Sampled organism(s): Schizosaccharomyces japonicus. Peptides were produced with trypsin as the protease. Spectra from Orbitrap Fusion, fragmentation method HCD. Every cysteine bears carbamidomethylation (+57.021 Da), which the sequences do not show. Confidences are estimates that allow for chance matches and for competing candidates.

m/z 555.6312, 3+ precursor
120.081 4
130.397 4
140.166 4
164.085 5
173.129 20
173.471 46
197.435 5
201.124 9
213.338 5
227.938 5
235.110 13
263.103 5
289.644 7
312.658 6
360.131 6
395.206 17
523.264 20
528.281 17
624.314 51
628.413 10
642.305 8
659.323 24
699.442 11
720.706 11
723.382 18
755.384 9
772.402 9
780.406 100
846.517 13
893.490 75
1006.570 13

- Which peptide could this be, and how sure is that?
  SIVNNMIIGVTQGYR (confident)

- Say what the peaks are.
  395.206 = y3; 523.264 = y4; 624.314 = y5; 312.658 = y5^2; 723.382 = y6; 780.406 = y7; 893.490 = y8; 1006.570 = y9; 201.124 = b2; 528.281 = b5; 659.323 = b6; 772.402 = b7; 755.384 = b7-NH3; 173.129 = a2

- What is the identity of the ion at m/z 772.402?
  Assignment for m/z 772.402: b7, i.e. the first 7 residues (SIVNNMI), charge 1+.

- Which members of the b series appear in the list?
  b2, b5, b6 and b7.

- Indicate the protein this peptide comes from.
  60S ribosomal protein L9 (rpl9b, B6JWH2), residues 73 to 87; it is shared, with other genes numbering 1.

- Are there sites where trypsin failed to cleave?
  Missed sites: 0.